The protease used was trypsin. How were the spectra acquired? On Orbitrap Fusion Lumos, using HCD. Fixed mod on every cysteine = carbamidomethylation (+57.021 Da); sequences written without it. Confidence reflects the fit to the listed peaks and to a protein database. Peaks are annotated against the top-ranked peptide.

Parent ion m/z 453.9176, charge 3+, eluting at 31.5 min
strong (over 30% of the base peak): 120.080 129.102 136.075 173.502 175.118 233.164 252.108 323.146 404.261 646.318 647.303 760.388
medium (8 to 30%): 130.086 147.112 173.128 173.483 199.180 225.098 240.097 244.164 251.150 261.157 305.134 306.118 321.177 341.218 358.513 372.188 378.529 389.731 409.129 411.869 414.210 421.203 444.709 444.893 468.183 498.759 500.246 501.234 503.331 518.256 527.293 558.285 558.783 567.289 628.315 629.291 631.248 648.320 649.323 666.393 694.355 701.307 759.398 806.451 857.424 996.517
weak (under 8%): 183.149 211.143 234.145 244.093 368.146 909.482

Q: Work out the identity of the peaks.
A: 404.261: y3; 136.075: imm(Y); 175.118: y1; 503.331: y4; 694.355: b6; 567.289: y9^2; 199.180: a2; 996.517: y8; 468.183: internal-HSEN; 498.759: y8^2; 666.393: y5; 378.529: y9^3; 857.424: b7; 558.783: y9-NH3^2; 558.285: y9-H2O^2; 909.482: y7

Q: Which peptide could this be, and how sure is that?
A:
1. LLHSENYVTKR (confidence 99%)